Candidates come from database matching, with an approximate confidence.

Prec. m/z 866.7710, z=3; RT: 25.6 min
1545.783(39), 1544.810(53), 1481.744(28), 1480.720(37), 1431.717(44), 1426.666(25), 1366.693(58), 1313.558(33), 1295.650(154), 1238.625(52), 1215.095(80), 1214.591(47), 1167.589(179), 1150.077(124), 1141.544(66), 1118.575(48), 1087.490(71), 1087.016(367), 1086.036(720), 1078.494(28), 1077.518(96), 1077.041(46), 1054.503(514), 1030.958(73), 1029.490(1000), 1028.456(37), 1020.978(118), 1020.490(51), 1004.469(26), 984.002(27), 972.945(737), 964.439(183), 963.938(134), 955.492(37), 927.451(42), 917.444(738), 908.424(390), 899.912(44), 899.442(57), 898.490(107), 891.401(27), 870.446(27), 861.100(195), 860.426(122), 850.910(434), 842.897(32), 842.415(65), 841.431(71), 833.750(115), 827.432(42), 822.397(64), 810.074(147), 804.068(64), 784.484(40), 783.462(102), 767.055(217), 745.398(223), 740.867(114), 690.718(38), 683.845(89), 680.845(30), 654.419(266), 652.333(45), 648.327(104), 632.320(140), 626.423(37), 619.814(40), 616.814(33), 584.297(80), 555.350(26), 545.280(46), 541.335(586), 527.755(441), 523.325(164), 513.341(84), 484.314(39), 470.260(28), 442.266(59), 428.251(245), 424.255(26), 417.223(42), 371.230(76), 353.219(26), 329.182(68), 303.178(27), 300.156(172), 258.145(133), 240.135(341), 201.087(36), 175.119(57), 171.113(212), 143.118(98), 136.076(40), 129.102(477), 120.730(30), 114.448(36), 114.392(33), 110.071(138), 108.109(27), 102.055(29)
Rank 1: VAEKLIEDGYNAGALHGDLSQNQR [99%]
Mods: none
Elemental formula: C110H176N34O39
Mass error: +3.0 ppm
Backbone bonds with an ion: 23 of 23
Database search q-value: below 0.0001
Protein: RNA helicase (Celly_0324, F0RHQ0)
Residues: 258-281
Species: Cellulophaga lytica
Neutral mass: 2597.291 Da
Annotation: 102.055 -> E immonium, 110.071 -> H immonium, 136.076 -> Y immonium, 143.118 -> a2, 171.113 -> b2, 175.119 -> y1, 201.087 -> AE internal, 240.135 -> EK-H2O internal, 258.145 -> EK internal, 300.156 -> b3, 303.178 -> y2, 329.182 -> AEK internal, 353.219 -> EKL-H2O internal, 371.230 -> EKL internal, 417.223 -> y3, 428.251 -> b4, 442.266 -> AEKL internal, 484.314 -> EKLI internal, 513.341 -> a5, 523.325 -> b5-H2O, 527.755 -> y9++, 541.335 -> b5, 545.280 -> y4, 584.297 -> y10++, 616.814 -> b11++, 619.814 -> y11++, 626.423 -> a6, 648.327 -> y12++, 652.333 -> b12++, 654.419 -> b6, 680.845 -> b13++, 683.845 -> y13++, 740.867 -> y14++, 745.398 -> y6, 767.055 -> y21+++, 783.462 -> b7, 822.397 -> y15++, 833.750 -> y23+++, 841.431 -> b16++, 842.415 -> y7-H2O, 850.910 -> y16++, 860.426 -> y7, 861.100 -> precursor-NH3+++, 898.490 -> b8, 899.442 -> y8-H2O, 899.912 -> y17-NH3++, 908.424 -> y17++, 917.444 -> y8, 927.451 -> b18++, 963.938 -> y18-H2O++, 964.439 -> y18-NH3++, 972.945 -> y18++, 984.002 -> b19++, 1020.490 -> y19-H2O++, 1020.978 -> y19-NH3++, 1029.490 -> y19++, 1054.503 -> y9, 1077.518 -> y20-NH3++, 1086.036 -> y20++, 1118.575 -> b10, 1150.077 -> y21++, 1167.589 -> y10, 1214.591 -> y22++, 1215.095 -> y22++ M+1, 1238.625 -> y11, 1295.650 -> y12, 1366.693 -> y13, 1431.717 -> b14, 1480.720 -> y14, 1544.810 -> b15

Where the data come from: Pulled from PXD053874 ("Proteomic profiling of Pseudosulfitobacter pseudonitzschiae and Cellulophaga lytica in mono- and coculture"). Species listed for the study: Cellulophaga lytica and Pseudosulfitobacter pseudonitzschiae. Sample conditions: material: cells from agar colonies; medium: RMAR agar (1.2% agar). The protease here was trypsin. Spectra from Orbitrap Exploris 480, fragmentation method HCD.